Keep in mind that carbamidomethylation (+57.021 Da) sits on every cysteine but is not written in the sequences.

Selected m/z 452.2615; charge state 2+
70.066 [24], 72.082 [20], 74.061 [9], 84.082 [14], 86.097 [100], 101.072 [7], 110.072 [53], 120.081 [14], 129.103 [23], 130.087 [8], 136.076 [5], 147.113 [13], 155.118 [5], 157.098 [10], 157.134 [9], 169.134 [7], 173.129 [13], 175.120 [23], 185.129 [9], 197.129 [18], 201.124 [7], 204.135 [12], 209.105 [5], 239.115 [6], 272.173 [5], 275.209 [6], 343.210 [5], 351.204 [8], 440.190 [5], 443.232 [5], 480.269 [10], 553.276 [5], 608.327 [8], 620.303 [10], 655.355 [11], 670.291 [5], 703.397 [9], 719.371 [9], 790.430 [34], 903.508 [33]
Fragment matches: 70.066 (immonium P); 72.082 (immonium V); 86.097 (immonium L/I); 101.072 (immonium Q); 110.072 (immonium H); 129.103 (GV-CO internal); 157.098 (GV internal); 169.134 (a2); 175.120 (y1); 197.129 (b2); 209.105 (HA internal); 272.173 (y2); 343.210 (y3); 480.269 (y4); 608.327 (y5)
Peptide: (+26)-IGVQHAPR - about even, 40%

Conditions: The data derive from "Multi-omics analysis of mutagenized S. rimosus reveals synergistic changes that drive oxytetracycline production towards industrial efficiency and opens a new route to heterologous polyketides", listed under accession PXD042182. The analysed material came from Streptomyces rimosus subsp. rimosus. Sample details: material: cells. Digestion protease: trypsin. Acquired on Q Exactive HF. Fragments with a clear isotope pattern were recalculated as singly charged ions.